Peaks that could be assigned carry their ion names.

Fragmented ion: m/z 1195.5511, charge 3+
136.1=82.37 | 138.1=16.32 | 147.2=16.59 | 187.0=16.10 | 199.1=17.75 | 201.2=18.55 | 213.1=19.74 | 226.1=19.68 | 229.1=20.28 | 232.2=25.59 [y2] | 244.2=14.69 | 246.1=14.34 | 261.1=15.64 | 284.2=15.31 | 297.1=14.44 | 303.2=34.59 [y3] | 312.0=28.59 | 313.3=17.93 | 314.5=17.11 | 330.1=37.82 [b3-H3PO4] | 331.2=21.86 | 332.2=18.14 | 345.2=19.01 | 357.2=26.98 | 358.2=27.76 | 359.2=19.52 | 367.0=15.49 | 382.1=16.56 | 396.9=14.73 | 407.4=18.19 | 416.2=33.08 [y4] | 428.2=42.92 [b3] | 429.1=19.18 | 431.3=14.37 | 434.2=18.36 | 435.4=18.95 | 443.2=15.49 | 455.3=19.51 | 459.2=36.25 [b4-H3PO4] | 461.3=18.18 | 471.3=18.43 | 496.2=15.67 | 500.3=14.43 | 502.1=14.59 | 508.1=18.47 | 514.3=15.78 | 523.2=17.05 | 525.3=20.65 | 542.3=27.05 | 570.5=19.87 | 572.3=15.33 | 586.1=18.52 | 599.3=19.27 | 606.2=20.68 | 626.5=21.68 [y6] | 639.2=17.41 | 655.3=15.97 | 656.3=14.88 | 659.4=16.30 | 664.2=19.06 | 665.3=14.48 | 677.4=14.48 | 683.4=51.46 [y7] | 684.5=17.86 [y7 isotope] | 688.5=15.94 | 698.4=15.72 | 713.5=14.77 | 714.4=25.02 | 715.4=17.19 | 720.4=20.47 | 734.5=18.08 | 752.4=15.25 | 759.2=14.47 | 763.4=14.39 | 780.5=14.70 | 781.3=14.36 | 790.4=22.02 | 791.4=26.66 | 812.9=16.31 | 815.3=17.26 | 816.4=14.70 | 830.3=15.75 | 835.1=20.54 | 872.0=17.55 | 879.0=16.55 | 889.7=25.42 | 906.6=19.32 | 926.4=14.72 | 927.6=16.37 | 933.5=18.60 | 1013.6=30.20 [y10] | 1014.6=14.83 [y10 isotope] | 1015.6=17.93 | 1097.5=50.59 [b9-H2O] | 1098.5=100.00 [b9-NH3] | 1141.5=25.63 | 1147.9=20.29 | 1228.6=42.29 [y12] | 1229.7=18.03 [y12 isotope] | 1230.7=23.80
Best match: S(ph)MEEFLAVQGSSQDLPMQANLSQSNEGPLLAGR
Reliability: good, 95%
Elemental formula: C147H239N42O56PS2
Theoretical neutral mass: 3583.6324 Da
Precursor error: -0.3 ppm
Matched intensity: 26%
Cleavages seen: 8 of 32
From protein: Uncharacterized protein FLJ45252 homolog (Q6PIU9)

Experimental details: Species of origin: Mus musculus. Instrument = Orbitrap Fusion Lumos. Fragment masses are of low resolution, good to about 0.5 m/z.